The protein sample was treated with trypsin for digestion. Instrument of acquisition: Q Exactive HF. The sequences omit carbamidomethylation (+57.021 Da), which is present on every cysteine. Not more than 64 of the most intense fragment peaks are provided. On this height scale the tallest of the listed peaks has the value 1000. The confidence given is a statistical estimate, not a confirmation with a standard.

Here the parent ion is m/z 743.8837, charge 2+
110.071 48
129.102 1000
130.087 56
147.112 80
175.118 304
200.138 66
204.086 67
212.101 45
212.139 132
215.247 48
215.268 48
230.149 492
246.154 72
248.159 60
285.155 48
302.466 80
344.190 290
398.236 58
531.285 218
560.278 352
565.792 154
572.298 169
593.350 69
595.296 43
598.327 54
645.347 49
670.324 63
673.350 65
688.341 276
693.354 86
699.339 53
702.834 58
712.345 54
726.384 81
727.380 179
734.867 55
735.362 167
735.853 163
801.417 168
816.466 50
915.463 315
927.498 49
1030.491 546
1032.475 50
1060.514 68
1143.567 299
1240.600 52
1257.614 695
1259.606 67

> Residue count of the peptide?
Its length is 13 residues.

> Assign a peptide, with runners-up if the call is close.
TKNIDNLQGEQAR (0.99)

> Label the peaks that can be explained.
y1+ at 175.118, b2-H2O+ at 212.139, b2+ at 230.149, y2+ at 246.154, b3+ at 344.190, y5+ at 560.278, b5+ at 572.298, y6-H2O+ at 670.324, y6+ at 688.341, y12++ at 693.354, parent-H2O++ at 734.867, parent-NH3++ at 735.362, y7+ at 801.417, y8+ at 915.463, b8+ at 927.498, y9+ at 1030.491, y10+ at 1143.567, y11-NH3+ at 1240.600, y11+ at 1257.614

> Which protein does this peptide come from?
Cationic amino acid transporter C-terminal domain-containing protein (A0A7M7G875), residues 21 to 33.

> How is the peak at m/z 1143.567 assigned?
The signal at m/z 1143.567 is annotated y10+: the last 10 residues (IDNLQGEQAR), charge 1+.